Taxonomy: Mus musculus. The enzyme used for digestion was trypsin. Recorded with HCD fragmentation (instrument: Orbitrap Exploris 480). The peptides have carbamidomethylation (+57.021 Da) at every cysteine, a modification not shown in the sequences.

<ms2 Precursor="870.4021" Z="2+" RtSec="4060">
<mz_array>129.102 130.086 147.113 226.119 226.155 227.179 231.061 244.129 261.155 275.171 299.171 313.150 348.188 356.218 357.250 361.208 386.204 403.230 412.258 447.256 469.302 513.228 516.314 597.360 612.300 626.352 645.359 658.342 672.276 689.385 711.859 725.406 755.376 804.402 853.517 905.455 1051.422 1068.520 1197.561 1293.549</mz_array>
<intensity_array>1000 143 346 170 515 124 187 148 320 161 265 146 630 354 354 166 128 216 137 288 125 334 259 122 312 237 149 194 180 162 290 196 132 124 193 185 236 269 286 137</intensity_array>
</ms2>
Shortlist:
  DDSPKEYTDLEVSNK (99%)
Chemical formula: C73H114N18O31
Bonds covered: 11 of 14
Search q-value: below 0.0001
Species: Mus musculus
Residues whose order the peaks leave open: P4-K5, L10-E11
Ion assignments: y1-18 (129.102), y1-17 (130.086), y1 (147.113), PK internal (226.155), b2 (231.061), y2-17 (244.129), y2 (261.155), y3 (348.188), y4 (447.256), y6 (689.385), y12^2 (711.859), y13^2 (755.376), y7 (804.402), y8 (905.455), b9 (1051.422), y9 (1068.520), y10 (1197.561), b11 (1293.549)